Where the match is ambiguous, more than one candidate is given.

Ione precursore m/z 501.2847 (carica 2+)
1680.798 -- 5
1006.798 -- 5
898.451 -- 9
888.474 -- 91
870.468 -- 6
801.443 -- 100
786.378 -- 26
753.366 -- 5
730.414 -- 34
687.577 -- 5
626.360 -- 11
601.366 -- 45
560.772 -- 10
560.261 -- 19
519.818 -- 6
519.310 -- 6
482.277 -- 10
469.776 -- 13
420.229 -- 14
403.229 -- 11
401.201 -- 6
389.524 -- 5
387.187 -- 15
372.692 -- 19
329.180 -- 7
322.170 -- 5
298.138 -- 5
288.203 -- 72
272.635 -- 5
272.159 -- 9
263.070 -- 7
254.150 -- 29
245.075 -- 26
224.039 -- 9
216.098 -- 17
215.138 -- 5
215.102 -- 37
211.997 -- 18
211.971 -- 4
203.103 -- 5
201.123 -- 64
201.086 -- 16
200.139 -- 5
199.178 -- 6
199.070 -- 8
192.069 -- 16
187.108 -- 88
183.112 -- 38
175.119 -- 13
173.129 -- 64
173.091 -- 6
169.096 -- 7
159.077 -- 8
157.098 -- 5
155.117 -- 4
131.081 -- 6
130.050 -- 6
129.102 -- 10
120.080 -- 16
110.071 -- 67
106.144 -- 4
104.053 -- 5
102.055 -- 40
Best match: ISAEVVDLR
Estimated confidence: 99%
Bonds covered: 7 of 8
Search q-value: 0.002
From protein: Pyruvate dehydrogenase E1 component subunit beta (pdhB, P21882)
Taxon: Bacillus subtilis
Cleavage: one end was not made by the enzyme
Identified fragments:
- y(7), 801.443
- y(8), 888.474
- int(VD-CO), 187.108
- y(2), 288.203
- b(2), 201.123
- a(2), 173.129
- y(5), 601.366
- imm. E, 102.055
- b(2)-H2O, 183.112
- int(VD), 215.102
- y(6), 730.414
- b(3)-H2O, 254.150
- int(AE), 201.086
- int(SAEV), 387.187
- y(1), 175.119
- y(3), 403.229
- b(3), 272.159
- int(SA), 159.077
- b(4), 401.201
- y(8)-H2O, 870.468
- int(AE-CO), 173.091
- int(SA-CO), 131.081

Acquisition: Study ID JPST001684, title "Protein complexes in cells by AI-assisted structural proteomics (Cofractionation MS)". Origin (species): Bacillus subtilis subsp. subtilis str. 168. Sample conditions: strain: 168. For digestion, trypsin was used. Mass spectrometer: Q Exactive.